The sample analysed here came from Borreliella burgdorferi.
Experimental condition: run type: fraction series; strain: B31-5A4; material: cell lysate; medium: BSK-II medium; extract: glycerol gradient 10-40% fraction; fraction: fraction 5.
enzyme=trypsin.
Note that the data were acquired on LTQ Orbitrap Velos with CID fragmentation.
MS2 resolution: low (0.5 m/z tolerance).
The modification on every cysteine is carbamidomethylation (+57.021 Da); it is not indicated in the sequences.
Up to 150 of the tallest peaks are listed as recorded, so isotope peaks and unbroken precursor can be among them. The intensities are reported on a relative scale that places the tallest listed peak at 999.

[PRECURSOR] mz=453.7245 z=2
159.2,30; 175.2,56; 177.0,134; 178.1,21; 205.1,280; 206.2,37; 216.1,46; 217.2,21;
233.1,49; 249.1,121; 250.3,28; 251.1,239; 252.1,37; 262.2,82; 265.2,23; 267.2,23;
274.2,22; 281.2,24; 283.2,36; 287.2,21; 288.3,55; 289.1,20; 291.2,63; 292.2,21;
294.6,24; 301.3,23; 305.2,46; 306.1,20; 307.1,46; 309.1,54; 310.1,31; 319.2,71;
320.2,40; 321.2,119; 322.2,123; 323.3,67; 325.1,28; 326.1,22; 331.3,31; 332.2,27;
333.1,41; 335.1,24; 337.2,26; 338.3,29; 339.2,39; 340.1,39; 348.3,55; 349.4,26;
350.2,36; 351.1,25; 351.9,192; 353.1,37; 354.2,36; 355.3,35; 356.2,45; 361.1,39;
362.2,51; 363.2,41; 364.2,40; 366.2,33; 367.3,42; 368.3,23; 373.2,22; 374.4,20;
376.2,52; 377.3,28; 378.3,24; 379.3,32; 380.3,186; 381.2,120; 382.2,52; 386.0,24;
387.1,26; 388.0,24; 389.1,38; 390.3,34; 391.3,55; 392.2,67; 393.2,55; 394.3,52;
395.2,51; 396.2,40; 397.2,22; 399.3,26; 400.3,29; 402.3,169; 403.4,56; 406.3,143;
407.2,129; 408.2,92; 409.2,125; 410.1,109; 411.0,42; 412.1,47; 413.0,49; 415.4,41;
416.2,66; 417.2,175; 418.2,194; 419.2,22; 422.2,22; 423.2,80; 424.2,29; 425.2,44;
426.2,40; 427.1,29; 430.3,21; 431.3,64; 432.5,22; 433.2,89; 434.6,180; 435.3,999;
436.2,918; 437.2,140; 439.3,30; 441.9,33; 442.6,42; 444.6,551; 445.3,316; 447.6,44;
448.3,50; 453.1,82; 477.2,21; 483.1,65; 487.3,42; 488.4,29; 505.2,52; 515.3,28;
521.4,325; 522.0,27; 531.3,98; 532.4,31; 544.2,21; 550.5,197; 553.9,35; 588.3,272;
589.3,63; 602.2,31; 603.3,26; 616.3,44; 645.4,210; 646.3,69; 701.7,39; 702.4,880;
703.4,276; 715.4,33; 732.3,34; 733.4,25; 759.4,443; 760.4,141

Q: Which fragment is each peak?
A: y7 = 702.4 | precursor-H2O++ = 444.6 | y8 = 759.4 | b2 = 205.1 | y7 iso1 = 703.4 | y5 = 588.3 | y6 = 645.4 | y7++ = 351.9 | y8++ = 380.3 | y3 = 402.3 | y8 iso1 = 760.4 | y4 = 531.3 | b3 = 262.2 | b4 = 319.2 | y6 iso1 = 646.3 | y5 iso1 = 589.3 | y1 = 175.2 | y3 iso1 = 403.4 | y2 = 288.3 | b5 = 376.2 | b6 = 505.2 | b6-H2O = 487.3 | b8-NH3 = 715.4 | y4 iso1 = 532.4

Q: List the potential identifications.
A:
- FGGGGENIR (prob. 99%)

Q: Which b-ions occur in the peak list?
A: b2, b3, b4, b5 and b6.

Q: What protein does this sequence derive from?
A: Polyribonucleotide nucleotidyltransferase (pnp, O51745), residues 668 to 676.

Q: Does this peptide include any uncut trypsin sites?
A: No.

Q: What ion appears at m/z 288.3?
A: Peak m/z 288.3 -> y2: the last 2 residues (IR), charge 1+.